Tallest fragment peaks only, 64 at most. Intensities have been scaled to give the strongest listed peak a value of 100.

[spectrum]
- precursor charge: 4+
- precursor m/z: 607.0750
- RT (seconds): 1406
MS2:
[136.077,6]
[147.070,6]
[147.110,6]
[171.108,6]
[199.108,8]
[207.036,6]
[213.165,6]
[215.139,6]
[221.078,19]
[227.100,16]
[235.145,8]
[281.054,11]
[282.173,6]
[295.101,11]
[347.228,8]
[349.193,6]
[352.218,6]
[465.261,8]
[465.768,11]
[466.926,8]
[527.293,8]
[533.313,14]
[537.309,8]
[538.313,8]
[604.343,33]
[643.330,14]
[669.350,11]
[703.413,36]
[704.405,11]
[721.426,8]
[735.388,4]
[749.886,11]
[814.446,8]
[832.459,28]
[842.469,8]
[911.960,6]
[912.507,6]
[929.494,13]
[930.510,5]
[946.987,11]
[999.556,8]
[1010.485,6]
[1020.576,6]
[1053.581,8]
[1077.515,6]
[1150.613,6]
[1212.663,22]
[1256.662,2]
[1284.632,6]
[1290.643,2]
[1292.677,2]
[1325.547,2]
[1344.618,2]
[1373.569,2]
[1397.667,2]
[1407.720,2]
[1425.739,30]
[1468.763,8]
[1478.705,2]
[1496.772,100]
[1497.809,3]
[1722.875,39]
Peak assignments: 147.110 y1+, 347.228 y3+, 533.313 y4+, 604.343 y5+, 703.413 y6+, 832.459 y7+, 929.494 y8+, 465.261 y8++, 842.469 b7+, 1425.739 b12+, 1496.772 b13+, 1722.875 b15+, 946.987 b17++, 814.446 y7-H2O+, 1407.720 b12-H2O+, 199.108 int(PE-CO), 227.100 int(PE)
Plausible peptides:
1. VLEKEKDHIEGFAPEVAWVTK | fairly confident
Mods: none
Formula: C112H173N27O33
Calculated monoisotopic mass: 2424.2689 Da
Precursor error: +0.8 ppm
Intensity explained: 54%
Bonds covered: 9 of 20
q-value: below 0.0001
Observed mass: 2424.271 Da
Stretches of unproven order: V1-D7, H8-F12, V19-T20

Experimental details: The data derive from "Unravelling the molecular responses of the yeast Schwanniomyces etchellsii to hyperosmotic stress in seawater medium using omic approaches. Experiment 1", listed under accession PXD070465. Recorded for this sample: organism: Schwanniomyces etchellsii; strain: CECT 11406; material: yeast cells. Enzyme: trypsin. Run on TripleTOF 6600+.